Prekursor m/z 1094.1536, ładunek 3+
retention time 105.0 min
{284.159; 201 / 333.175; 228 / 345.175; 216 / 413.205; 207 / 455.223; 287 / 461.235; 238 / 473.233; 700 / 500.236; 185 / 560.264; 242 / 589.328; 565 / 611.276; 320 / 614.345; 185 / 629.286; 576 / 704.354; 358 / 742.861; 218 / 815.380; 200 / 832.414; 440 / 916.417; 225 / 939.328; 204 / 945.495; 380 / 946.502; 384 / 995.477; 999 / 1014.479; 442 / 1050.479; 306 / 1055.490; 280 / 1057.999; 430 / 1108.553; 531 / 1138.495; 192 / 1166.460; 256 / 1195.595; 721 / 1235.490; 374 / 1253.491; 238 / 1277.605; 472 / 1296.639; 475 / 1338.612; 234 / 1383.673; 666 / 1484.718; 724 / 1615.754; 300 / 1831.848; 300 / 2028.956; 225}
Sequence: SEKQSS[+79.9663]PDQVSPVSEMTSTSLYQDKQEGK
Reliability: 0.98
Mods: phosphorylation on S6
Formula: C132H215N36O57PS
Monoisotopic mass: 3279.4490 Da
Mass error: -3.1 ppm
Residues whose order the peaks leave open: S1-K3, P7-V10, P12-V13, S14-E15, E27-K29
Assignments: {"284.159": "int VSP", "333.175": "y3+", "345.175": "b3+", "455.223": "b4-H2O+", "461.235": "y4+", "473.233": "b4+", "560.264": "b5+", "589.328": "y5+", "629.286": "b6-H3PO4+", "704.354": "y6+", "742.861": "y13++", "815.380": "y7-NH3+", "832.414": "y7+", "916.417": "y16++", "995.477": "y8+", "1014.479": "y18++", "1057.999": "y19++", "1108.553": "y9+", "1166.460": "b10+", "1195.595": "y10+", "1235.490": "b11-H2O+", "1253.491": "b11+", "1277.605": "y23++", "1296.639": "y11+", "1383.673": "y12+", "1484.718": "y13+", "1615.754": "y14+", "1831.848": "y16+"}

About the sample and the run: Species listed for the study: Macaca mulatta and Rattus norvegicus. Experimental condition: material: dorsolateral prefrontal cortex; time: 19.5 years of age; age group: aged, low tau phosphorylation; extract: heat-stable fraction, TiO2 phosphopeptide enrichment. Enzyme: trypsin. The spectra were recorded on Q Exactive.